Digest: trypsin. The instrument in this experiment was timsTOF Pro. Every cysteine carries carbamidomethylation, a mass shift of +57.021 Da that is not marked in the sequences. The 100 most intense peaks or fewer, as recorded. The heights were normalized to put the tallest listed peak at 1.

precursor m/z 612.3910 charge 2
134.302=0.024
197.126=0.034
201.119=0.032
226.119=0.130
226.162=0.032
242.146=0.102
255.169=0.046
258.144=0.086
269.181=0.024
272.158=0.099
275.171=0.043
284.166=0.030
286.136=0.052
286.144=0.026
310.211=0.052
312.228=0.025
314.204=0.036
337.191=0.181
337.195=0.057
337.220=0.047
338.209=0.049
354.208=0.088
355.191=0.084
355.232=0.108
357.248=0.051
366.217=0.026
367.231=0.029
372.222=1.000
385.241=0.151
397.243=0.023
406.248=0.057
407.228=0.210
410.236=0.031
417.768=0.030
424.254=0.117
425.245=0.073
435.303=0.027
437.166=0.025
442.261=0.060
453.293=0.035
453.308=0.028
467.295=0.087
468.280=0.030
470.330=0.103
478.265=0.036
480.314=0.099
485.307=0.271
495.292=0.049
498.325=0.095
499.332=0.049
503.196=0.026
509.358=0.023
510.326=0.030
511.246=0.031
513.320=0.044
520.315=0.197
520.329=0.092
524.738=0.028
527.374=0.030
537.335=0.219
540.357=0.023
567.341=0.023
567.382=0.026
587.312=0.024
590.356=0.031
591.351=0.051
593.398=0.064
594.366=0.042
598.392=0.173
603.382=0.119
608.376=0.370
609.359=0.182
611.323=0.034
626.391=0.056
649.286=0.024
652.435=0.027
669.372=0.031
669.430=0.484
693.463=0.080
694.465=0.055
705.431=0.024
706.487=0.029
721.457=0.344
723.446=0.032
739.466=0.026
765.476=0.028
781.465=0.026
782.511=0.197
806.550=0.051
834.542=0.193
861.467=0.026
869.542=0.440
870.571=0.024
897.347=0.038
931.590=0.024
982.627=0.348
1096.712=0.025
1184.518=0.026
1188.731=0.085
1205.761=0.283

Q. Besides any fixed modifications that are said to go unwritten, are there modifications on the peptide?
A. Negative.

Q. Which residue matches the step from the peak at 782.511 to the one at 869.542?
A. Delta = 87.031; match: serine (S) (residue mass 87.032).

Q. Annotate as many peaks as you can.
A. 226.119 int. PQ; 242.146 b2; 258.144 y2-NH3; 272.158 int. SLA; 275.171 y2; 314.204 int. LLS; 337.220 b3-H2O; 338.209 b3-NH3; 355.191 y3-NH3; 355.232 b3; 372.222 y3; 385.241 int. LSLA; 424.254 b4-H2O; 425.245 b4-NH3; 442.261 b4; 467.295 y4-H2O; 468.280 y4-NH3; 485.307 y4; 537.335 b5-H2O; 598.392 y5; 603.382 precursor-H2O 2+; 608.376 b6-H2O; 609.359 b6-NH3; 626.391 b6; 669.430 y6; 721.457 b7-H2O; 739.466 b7; 765.476 y7-NH3; 782.511 y7; 834.542 b8-H2O; 869.542 y8; 931.590 b9-H2O; 982.627 y9

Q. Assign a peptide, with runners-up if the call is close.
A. QLLSLALLPQK, probability 0.99

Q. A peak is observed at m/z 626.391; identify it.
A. You are looking at b6 at m/z 626.391, which corresponds to the first 6 residues (QLLSLA), charge 1+.

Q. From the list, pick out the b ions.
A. b2, b3, b4, b6 and b7.

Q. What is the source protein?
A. EGF-like domain-containing protein (A0A8C7SEL4, Oncorhynchus mykiss), residues 808 to 818 (not unique: other genes encoding it, 5).

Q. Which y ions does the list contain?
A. y2, y3, y4, y5, y6, y7, y8 and y9.